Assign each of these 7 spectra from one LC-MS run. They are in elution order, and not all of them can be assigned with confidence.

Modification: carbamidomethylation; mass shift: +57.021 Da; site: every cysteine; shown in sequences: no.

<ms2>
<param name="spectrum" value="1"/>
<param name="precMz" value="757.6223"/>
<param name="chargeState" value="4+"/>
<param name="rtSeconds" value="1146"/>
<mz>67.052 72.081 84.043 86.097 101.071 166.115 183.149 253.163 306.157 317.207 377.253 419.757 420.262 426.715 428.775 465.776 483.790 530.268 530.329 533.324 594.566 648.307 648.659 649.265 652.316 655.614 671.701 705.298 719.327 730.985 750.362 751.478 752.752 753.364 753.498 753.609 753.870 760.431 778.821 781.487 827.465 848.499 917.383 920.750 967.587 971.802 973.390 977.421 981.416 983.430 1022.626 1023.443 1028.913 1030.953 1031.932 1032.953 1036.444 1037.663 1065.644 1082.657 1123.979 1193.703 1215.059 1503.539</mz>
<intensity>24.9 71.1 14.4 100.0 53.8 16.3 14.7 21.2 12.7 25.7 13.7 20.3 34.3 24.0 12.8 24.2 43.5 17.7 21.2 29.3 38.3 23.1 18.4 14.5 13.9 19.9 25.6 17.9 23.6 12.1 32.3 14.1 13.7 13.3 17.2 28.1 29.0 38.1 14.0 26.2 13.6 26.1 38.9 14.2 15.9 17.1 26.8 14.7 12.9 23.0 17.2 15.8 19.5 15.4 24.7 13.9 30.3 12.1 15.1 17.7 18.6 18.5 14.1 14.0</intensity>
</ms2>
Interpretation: IRPITSIGQVQNYMEHHCNNSTDRR isolated at M+1
Assignment confidence: 35%
Annotated peaks:
V immonium	72.081
E-H2O immonium	84.043
L/I immonium	86.097
Q immonium	101.071
y2²⁺	166.115
b2-NH3	253.163
b8²⁺	419.757
b8²⁺+i	420.262
b9²⁺	483.790
y4-NH3	530.268
b10²⁺	533.324
a7	753.498
y12²⁺	778.821
b7	781.487
y14²⁺	917.383
y24³⁺	971.802
y15²⁺	981.416
y16²⁺	1030.953
b10	1065.644
b11	1193.703

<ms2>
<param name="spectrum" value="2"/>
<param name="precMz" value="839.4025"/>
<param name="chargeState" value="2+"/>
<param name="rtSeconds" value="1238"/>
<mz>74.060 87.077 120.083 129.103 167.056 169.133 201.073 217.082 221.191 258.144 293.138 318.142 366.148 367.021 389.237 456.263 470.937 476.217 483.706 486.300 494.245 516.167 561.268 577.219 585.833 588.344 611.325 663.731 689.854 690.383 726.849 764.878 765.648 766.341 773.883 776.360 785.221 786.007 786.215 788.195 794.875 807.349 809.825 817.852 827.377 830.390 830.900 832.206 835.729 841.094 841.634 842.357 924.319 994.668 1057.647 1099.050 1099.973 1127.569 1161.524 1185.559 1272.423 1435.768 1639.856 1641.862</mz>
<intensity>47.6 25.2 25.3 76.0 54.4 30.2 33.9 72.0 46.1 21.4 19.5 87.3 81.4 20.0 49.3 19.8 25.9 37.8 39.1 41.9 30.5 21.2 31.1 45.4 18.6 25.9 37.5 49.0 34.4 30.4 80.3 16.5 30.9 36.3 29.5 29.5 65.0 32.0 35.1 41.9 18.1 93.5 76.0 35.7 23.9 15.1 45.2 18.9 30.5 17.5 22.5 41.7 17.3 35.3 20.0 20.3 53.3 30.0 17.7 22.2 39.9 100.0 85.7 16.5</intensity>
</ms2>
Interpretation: MSFKPVYSDVPIEK, carrying a calcium ion in place of two protons (+37.947 Da) at an undetermined site
Assignment confidence: 40%
Annotated peaks:
F immonium	120.083
y1-H2O	129.103
b2-H2O	201.073
y2-H2O	258.144
b3	366.148
y3	389.237
y4	486.300
b4	494.245
y13-H2O²⁺	764.878
b13²⁺	766.341
y13²⁺	773.883
y7-H2O	807.349
parent-H2O²⁺	830.390
parent-NH3²⁺	830.900

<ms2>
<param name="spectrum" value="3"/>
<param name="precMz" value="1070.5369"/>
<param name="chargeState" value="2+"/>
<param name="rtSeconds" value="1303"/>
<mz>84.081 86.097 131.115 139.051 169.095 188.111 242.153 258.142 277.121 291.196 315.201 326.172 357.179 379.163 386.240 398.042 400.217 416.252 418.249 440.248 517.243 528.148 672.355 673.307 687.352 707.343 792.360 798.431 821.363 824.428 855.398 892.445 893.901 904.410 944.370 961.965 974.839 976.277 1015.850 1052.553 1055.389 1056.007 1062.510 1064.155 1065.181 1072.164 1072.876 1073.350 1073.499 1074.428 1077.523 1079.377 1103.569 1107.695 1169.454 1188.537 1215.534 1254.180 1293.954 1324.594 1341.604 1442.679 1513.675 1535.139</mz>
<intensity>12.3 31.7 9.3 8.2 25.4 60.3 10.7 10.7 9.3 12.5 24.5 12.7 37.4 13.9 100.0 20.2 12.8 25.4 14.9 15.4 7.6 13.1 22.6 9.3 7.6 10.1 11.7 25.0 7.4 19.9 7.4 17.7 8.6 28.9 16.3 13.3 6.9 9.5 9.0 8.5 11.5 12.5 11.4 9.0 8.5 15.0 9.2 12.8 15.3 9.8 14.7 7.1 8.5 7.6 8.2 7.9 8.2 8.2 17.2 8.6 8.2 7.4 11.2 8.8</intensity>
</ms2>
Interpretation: LQDLVETTYEQLPSDAPAK with a sodium ion in place of a proton (+21.982 Da); the site is not settled
Assignment confidence: 40%
Annotated peaks:
K-NH3 immonium	84.081
L/I immonium	86.097
b2	242.153
y3	315.201
b3	357.179
y4	386.240
y8	798.431
y16²⁺	892.445
y10	1077.523
b11-H2O	1324.594
y12	1341.604
y13	1442.679

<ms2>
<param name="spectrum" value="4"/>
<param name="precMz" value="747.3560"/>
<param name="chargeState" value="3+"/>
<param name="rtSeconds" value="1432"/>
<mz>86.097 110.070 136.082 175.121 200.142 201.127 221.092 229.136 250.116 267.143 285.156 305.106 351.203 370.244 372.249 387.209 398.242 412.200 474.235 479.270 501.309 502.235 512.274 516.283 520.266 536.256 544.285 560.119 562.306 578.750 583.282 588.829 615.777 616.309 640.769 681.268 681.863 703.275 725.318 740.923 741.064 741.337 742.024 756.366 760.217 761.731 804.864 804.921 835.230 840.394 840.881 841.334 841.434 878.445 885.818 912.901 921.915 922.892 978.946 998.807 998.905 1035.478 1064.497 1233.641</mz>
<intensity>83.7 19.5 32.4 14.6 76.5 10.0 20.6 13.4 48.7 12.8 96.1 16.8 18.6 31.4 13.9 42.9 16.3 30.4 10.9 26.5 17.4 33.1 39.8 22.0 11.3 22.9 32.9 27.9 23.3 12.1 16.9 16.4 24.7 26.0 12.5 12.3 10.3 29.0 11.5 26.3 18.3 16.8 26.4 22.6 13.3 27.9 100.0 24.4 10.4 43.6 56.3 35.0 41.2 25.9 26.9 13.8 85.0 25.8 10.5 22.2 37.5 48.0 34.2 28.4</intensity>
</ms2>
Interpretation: IGNIYAPEDCPDLCVNIVR with a sodium ion in place of a proton (+21.982 Da) (unlocalised)
Assignment confidence: 40%
Annotated peaks:
L/I immonium	86.097
y1	175.121
b3-H2O	267.143
b3	285.156
y3-NH3	370.244
b4	398.242
y4	501.309
b5-NH3	544.285
parent-H2O³⁺	741.337
y13²⁺	804.864
y14²⁺	840.394
y15-H2O²⁺	912.901
y15²⁺	921.915
y17²⁺	1035.478

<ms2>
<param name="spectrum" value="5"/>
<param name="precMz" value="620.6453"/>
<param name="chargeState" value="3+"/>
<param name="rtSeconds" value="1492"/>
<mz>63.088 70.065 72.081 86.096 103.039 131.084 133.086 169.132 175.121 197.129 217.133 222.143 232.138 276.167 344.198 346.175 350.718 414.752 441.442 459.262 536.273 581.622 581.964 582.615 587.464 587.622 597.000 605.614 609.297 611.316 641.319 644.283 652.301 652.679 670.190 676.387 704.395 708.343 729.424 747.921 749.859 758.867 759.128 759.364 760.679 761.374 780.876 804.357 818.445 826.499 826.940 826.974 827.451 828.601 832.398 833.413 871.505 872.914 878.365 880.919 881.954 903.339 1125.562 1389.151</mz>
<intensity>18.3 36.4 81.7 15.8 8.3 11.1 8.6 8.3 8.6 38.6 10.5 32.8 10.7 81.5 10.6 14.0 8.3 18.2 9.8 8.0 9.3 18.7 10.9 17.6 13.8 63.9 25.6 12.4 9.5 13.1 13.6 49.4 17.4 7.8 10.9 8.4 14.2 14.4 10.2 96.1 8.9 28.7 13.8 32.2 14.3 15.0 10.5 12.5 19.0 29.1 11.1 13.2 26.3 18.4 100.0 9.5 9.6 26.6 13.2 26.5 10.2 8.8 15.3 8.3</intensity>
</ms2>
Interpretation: VPFTLPLGPSSSSYETR with a sodium ion in place of a proton (+21.982 Da); the site is not settled
Assignment confidence: 30%
Annotated peaks:
P immonium	70.065
V immonium	72.081
L/I immonium	86.096
a2	169.132
y1	175.121
b2	197.129
y2	276.167
b3	344.198
PFT internal	346.175
PFTL internal	459.262
y16³⁺	587.622
y13²⁺	708.343
y14-H2O²⁺	749.859
y14²⁺	758.867
y14²⁺+i	759.364
y15²⁺	832.398
y16²⁺	880.919

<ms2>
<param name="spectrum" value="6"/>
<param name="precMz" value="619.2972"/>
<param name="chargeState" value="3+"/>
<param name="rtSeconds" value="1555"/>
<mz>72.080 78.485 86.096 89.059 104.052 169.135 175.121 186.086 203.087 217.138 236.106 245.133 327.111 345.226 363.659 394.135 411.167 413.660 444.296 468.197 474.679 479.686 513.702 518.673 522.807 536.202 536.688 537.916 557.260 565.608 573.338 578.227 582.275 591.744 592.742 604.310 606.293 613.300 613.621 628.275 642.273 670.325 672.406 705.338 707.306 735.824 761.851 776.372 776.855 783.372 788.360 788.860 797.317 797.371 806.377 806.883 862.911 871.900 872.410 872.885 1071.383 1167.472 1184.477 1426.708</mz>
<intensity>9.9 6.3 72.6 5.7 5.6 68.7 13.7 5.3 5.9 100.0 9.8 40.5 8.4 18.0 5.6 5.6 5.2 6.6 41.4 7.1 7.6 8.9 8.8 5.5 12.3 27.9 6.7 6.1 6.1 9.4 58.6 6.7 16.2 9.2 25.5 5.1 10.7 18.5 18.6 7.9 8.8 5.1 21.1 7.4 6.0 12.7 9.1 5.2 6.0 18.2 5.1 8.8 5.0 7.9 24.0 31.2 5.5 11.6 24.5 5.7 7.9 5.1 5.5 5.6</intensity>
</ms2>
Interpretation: LM(ox)ANSAGSVADLVEVGIR and a calcium ion in place of two protons (+37.947 Da), position not fixed by the fragments
Assignment confidence: 40%
Annotated peaks:
V immonium	72.080
L/I immonium	86.096
M immonium	104.052
y1	175.121
y3	345.226
y4	444.296
y5	573.338
parent-H2O³⁺	613.300
parent-NH3³⁺	613.621
y6	672.406
y17-H2O²⁺	862.911
y17²⁺	871.900
b12-NH3	1167.472

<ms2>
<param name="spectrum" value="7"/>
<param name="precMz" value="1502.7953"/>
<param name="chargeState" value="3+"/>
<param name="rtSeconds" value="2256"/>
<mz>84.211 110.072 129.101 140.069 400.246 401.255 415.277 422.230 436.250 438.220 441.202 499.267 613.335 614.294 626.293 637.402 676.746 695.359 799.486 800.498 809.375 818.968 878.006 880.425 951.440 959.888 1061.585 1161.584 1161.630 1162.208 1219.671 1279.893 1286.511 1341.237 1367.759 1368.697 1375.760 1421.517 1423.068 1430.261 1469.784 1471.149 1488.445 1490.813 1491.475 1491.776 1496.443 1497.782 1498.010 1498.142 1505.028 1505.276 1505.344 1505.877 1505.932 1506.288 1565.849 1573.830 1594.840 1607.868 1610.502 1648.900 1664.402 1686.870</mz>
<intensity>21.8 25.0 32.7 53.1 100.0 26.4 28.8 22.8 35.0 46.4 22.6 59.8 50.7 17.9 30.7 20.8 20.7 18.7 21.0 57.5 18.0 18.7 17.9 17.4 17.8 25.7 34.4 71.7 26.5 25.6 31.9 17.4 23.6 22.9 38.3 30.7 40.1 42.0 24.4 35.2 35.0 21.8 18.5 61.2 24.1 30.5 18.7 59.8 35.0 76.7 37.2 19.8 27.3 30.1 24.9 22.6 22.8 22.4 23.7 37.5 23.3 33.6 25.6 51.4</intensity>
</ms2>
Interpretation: IRNDDLN(deam)YIQTLLTVSLTLHLLQADEHTLPIAADLMTSSR
Assignment confidence: 50%
Next best: IRNDDLNYIQ(deam)TLLTVSLTLHLLQADEHTLPIAADLMTSSR, probability 25%
These differ only in where the modification sits.
Annotated peaks (top candidate):
H immonium	110.072
b4	499.267
b5	614.294
y7	809.375
y8	880.425
y9	951.440
y11	1161.584
b21²⁺	1219.671
b24²⁺	1375.760
b26²⁺	1497.782
b13	1573.830
b28-H2O²⁺	1607.868
b29-H2O²⁺	1664.402

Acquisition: Digestion: trypsin. Fragmentation = CID.